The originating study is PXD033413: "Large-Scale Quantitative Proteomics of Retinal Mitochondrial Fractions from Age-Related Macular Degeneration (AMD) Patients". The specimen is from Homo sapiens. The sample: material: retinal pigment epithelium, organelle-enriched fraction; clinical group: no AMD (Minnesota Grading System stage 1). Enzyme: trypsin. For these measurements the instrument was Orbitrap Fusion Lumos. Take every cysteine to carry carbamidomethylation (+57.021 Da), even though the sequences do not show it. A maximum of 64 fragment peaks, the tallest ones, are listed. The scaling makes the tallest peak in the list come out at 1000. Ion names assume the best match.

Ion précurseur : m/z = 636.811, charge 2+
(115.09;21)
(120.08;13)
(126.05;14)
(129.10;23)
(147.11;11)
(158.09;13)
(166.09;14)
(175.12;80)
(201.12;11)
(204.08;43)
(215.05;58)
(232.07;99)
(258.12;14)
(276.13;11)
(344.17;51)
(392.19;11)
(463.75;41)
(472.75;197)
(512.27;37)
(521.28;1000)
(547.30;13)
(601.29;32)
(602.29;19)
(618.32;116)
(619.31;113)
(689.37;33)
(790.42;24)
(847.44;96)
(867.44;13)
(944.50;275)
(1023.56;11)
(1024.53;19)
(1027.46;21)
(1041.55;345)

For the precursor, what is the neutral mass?
1271.607 Da, calculated as (m/z − 1.00728) × 2.

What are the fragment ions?
* 158.09 = y1-NH3+
* 175.12 = y1+
* 204.08 = a2+
* 232.07 = b2+
* 463.75 = y9-H2O++
* 472.75 = y9++
* 512.27 = y10-H2O++
* 521.28 = y10++
* 547.30 = y4+
* 601.29 = y11++
* 689.37 = y6+
* 790.42 = y7+
* 847.44 = y8+
* 944.50 = y9+
* 1024.53 = y10-NH3+
* 1041.55 = y10+

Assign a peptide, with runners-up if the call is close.
ACPPGTAACLVR, almost certain, 99%

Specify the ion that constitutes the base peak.
The signal at m/z 521.28 is annotated y10++: the last 10 residues (PPGTAACLVR), charge 2+.

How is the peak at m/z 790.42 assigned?
At m/z 790.42 the ion is y7+, which denotes the last 7 residues (TAACLVR), charge 1+.